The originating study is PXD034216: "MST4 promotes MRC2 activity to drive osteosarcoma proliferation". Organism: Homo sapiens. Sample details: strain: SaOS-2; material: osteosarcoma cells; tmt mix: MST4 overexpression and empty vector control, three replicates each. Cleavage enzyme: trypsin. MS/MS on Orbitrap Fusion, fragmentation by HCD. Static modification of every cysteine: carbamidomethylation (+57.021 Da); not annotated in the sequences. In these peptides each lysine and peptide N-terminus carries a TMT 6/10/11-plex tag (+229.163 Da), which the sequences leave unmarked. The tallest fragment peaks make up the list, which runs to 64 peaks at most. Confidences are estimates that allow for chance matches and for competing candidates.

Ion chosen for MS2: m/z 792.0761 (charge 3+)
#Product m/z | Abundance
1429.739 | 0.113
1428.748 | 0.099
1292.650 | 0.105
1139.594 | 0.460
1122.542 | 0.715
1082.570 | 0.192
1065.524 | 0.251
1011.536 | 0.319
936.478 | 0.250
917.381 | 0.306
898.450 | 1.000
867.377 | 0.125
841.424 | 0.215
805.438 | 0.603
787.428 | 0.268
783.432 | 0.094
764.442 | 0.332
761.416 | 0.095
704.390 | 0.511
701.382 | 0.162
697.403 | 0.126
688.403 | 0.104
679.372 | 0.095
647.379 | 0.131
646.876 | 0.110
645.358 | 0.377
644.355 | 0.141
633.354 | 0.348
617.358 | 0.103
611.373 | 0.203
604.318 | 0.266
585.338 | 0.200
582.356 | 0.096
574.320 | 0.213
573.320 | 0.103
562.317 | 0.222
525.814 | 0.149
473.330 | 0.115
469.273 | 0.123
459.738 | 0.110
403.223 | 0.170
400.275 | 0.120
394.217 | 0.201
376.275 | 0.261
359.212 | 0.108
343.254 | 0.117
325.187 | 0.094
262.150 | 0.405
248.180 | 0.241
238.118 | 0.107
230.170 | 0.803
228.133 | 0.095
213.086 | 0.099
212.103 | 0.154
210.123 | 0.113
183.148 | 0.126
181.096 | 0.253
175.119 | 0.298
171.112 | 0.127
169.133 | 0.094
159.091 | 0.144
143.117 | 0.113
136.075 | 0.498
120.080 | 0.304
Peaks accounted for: y1 = 175.119 | y5 = 604.318 | y8 = 841.424 | y9 = 898.450 | y10 = 1011.536 | y11 = 1082.570 | y12 = 1139.594 | b3 = 562.317 | b4 = 633.354 | b5 = 704.390 | b6 = 805.438 | b7 = 936.478 | b8 = 1065.524 | b9 = 1122.542 | b11 = 1292.650 | b6-H2O = 787.428 | int. GI-CO = 143.117 | int. GI = 171.112 | int. T(-18.01)P = 181.096 | int. GIG = 228.133 | int. GT(-18.01)P = 238.118 | immonium F = 120.080 | cleaved tag = 230.170
First choice: FGQAATMEGIGAIGGT(-18.01)PPAFNR
Estimated probability: 85%
Other possibilities: other (15%)
PTMs: dehydration on T16
Matched intensity: 54%
Backbone bonds with an ion: 14 of 21
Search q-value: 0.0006
Protein match: Non-POU domain-containing octamer-binding protein (NONO, Q15233)
Protein positions: 435-456
Residues whose order the peaks leave open: F1-Q3, G15-P17, P18-N21